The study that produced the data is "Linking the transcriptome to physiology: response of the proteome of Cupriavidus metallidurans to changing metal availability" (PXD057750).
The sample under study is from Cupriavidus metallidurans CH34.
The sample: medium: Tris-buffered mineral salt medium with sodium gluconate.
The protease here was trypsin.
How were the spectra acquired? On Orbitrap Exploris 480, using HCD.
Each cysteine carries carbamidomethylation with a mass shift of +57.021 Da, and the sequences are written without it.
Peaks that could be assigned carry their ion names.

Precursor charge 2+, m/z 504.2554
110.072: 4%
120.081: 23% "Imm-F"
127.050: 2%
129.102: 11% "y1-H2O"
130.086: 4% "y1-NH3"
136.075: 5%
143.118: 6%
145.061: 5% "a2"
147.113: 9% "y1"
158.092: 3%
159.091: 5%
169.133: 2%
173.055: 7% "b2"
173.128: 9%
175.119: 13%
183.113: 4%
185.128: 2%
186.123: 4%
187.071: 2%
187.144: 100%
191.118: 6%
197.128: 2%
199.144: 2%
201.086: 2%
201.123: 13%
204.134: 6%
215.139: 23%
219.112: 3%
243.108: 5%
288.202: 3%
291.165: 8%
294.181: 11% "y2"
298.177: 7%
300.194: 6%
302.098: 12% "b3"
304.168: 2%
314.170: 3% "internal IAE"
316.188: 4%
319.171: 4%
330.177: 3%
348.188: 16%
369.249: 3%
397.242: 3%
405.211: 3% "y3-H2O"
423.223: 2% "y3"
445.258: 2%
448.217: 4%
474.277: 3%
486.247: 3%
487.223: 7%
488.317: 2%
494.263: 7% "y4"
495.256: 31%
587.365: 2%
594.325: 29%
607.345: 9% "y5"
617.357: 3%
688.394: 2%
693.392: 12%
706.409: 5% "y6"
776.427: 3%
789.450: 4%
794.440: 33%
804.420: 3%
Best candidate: N[+0.9840]GEVIAEFK
How sure: very high, 98%
Alternative assignments: none in contention
Molecular formula: C45H70N10O16
Calculated mass: 1006.4971 Da
Matched intensity: 21%
Bond coverage: 7 of 8
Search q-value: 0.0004
Stretches of unproven order: N1-G2